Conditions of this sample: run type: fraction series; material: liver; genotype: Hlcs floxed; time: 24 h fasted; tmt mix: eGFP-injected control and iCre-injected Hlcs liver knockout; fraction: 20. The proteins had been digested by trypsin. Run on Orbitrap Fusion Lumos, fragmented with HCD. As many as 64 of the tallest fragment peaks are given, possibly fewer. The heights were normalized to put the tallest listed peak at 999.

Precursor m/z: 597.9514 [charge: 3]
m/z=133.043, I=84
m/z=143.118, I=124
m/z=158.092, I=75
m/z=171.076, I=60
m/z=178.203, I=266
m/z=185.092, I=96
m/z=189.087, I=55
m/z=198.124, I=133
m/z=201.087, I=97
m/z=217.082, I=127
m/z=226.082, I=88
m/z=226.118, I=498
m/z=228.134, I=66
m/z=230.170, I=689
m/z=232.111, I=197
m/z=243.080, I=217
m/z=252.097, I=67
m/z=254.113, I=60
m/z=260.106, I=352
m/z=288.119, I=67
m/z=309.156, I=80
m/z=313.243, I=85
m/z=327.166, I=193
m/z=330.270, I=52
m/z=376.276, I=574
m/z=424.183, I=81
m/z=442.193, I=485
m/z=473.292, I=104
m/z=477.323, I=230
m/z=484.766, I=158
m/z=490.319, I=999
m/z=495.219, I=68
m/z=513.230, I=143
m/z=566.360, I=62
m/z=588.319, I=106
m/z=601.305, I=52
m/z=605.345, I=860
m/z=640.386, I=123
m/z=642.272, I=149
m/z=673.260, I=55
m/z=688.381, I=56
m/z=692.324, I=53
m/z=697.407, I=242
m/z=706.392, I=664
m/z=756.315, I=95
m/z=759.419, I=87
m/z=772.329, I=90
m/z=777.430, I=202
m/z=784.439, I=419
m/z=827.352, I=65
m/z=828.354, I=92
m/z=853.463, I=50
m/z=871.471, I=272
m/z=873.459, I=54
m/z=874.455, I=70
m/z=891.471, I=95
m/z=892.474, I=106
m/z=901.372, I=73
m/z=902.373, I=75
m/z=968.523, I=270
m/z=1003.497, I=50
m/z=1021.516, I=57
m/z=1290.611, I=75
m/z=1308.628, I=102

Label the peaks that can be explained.
376.276 [y(1) +K[TMT6plex]], 490.319 [y(2) +N], 605.345 [y(3) +D], 706.392 [y(4) +T], 777.430 [y(5) +A], 891.471 [y(6) +N], 260.106 [b(2) +VC[Carbamidomethyl]], 772.329 [b(7)], 901.372 [b(8) +E], 473.292 [y(2)-NH3], 588.319 [y(3)-NH3], 688.381 [y(4)-H2O], 759.419 [y(5)-H2O], 873.459 [y(6)-H2O], 1003.497 [y(7)-NH3], 1290.611 [y(10)-NH3], 232.111 [a(2)], 189.087 [int(TD-CO)], 198.124 [int(PQ-CO)], 201.087 [int(AE)], 217.082 [int(TD)], 226.118 [int(PQ)], 288.119 [int(TDA)], 309.156 [int(PQT-H2O)], 327.166 [int(PQT)], 442.193 [int(PQTD)], 513.230 [int(PQTDA)], 642.272 [int(PQTDAE)], 133.043 [imm C(cam)], 230.170 [tag ion], 892.474 [y(6) iso1], 902.373 [b(8) iso1]

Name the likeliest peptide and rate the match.
VC[Carbamidomethyl]PQTDAENATDNK[TMT6plex] [99%]